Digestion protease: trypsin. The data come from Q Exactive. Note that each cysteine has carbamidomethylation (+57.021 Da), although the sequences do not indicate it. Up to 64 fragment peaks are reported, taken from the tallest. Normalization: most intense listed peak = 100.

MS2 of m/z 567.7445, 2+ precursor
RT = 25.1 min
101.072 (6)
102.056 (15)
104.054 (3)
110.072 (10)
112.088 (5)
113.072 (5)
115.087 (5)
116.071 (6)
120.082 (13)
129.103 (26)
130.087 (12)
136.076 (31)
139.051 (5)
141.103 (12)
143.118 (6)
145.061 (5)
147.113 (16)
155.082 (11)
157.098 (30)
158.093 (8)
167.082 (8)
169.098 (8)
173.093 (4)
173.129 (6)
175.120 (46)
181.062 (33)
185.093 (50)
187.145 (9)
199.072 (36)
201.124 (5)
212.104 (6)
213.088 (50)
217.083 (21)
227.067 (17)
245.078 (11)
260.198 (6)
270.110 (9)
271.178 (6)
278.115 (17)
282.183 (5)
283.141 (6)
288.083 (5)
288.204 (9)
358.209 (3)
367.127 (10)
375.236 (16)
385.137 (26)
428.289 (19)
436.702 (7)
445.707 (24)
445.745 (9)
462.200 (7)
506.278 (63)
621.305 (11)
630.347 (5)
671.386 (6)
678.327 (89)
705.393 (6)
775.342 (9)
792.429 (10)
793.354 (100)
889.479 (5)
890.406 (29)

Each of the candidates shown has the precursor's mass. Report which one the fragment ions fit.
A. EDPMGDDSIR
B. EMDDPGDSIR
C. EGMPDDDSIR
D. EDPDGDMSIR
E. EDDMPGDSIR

D

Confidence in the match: 99%
Ion assignments:
175.12  y1
288.20  y2
375.24  y3
506.28  y4
621.31  y5
678.33  y6
793.35  y7
890.41  y8
445.71  y8^2+
245.08  b2
158.09  y1-NH3
271.18  y2-NH3
358.21  y3-NH3
775.34  y7-H2O
436.70  y8-H2O^2+
227.07  b2-H2O
102.06  a1
217.08  a2
173.13  int(SI-CO)
185.09  int(DP-CO)
201.12  int(SI)
213.09  int(DP)
270.11  int(PDG)
288.08  int(DGD)
385.14  int(DPDG)
104.05  imm(M)
112.09  imm(R-NH3)